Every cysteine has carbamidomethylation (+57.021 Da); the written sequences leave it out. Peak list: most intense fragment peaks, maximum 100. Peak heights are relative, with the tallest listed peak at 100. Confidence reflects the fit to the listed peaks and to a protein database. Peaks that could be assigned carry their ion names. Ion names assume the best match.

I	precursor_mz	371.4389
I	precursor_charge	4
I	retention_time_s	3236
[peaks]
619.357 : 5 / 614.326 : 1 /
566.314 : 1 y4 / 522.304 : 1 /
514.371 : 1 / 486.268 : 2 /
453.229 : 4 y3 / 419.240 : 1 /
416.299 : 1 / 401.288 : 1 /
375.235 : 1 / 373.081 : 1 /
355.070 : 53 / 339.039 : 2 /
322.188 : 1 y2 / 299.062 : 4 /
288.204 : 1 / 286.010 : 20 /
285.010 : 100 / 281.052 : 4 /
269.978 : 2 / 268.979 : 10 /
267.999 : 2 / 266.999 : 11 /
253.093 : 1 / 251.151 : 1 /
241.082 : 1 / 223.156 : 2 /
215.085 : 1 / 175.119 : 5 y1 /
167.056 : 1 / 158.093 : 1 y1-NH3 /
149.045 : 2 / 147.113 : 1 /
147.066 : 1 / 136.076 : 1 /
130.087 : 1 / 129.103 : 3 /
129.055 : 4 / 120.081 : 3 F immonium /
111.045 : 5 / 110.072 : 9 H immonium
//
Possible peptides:
  TNAQHLDHIMFR 90%
Modifications: none | Elemental formula: C64H99N21O18S | Calculated monoisotopic mass: 1481.7198 Da | Mass error: +4.5 ppm | Share of listed intensity explained: 8% | Cleavages seen: 4 of 11 | Organism: Mus musculus | Order not fixed by the main ion series: T1-H8

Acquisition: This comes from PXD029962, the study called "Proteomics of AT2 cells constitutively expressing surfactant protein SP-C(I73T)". Biological source: Mus musculus. Experimental condition: strain: C57BL/6J; material: isolated lung alveolar type 2 cells; genotype: wild type (WT/CreERT). The peptides result from digestion with trypsin. The peptide ions were fragmented by HCD; the mass spectrometer was Q Exactive HF.